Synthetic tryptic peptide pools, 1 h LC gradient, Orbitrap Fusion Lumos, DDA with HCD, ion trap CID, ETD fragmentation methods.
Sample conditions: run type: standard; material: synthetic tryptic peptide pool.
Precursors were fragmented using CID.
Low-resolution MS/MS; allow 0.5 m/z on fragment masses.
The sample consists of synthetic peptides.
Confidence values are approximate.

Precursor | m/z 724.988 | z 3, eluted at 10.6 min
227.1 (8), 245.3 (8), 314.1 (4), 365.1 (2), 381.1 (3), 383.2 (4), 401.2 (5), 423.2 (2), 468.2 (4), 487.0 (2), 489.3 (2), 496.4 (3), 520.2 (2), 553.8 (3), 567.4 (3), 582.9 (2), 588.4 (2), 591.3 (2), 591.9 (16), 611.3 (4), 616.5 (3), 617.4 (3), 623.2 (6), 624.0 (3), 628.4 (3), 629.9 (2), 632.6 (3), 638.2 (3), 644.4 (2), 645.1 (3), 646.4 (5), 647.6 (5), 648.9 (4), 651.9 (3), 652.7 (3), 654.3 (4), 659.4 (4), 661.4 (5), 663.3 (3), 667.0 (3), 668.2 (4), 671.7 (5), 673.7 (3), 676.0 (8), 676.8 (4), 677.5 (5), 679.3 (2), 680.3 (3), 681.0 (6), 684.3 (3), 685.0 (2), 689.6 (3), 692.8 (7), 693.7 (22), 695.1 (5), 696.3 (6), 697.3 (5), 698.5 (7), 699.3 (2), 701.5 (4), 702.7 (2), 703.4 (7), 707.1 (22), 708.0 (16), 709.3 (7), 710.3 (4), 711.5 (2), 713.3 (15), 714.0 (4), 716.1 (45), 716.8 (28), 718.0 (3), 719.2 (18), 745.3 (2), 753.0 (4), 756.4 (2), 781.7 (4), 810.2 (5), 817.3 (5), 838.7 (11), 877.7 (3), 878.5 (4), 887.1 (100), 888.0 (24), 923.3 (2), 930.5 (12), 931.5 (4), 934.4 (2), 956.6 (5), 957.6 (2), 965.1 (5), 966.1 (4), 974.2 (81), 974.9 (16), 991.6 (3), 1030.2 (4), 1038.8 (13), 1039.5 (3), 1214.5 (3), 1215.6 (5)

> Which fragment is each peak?
489.3 -> y4, 245.3 -> y4²⁺, 838.7 -> y20²⁺, 887.1 -> y21²⁺, 591.9 -> y21³⁺, 930.5 -> y22²⁺, 974.2 -> y23²⁺, 1038.8 -> y24²⁺, 227.1 -> b2, 401.2 -> b4, 756.4 -> b9, 1215.6 -> b16, 719.2 -> precursor-H2O³⁺

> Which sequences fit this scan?
PESSPGGGSGGGGGSSPGEADTGRR (firm, 99%)

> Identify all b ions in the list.
b2, b4, b9 and b16.

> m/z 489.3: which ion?
m/z 489.3: y4, the last 4 residues (TGRR), charge 1+.

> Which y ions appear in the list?
y4, y20, y21, y22, y23 and y24.

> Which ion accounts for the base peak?
That peak, m/z 887.1, is y21²⁺: the last 21 residues (PGGGSGGGGGSSPGEADTGRR), charge 2+.